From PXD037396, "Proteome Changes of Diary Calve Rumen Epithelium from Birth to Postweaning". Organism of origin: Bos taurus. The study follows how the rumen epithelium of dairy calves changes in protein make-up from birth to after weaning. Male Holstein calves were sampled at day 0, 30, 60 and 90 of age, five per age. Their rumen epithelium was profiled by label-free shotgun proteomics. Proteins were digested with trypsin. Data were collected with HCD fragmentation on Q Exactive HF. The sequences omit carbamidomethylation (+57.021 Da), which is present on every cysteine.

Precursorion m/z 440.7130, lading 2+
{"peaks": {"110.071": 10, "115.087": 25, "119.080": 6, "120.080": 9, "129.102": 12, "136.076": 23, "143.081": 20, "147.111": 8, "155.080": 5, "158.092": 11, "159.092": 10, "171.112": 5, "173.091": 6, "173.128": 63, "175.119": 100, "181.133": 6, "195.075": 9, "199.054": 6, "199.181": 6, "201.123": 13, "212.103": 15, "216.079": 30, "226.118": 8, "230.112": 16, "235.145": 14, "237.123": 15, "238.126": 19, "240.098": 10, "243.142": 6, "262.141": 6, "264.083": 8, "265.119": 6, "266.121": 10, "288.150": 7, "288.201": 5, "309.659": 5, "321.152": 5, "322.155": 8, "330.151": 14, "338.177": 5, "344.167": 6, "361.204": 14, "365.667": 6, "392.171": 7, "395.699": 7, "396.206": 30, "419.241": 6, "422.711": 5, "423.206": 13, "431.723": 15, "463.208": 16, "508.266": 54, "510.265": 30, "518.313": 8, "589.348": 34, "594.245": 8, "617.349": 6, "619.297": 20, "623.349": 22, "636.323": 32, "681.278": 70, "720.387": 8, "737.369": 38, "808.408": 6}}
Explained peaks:
175.12  y1
288.20  y2
419.24  y3
518.31  y4
589.35  y5
720.39  y6
158.09  y1-NH3
264.08  a2
Likeliest peptide: CMAVMLR
Confidence: high
Other possibilities: none
PTMs: only the fixed ones
Calculated monoisotopic mass: 879.4129 Da
Backbone bonds with an ion: 6 of 6
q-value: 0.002
Observed mass: 879.411 Da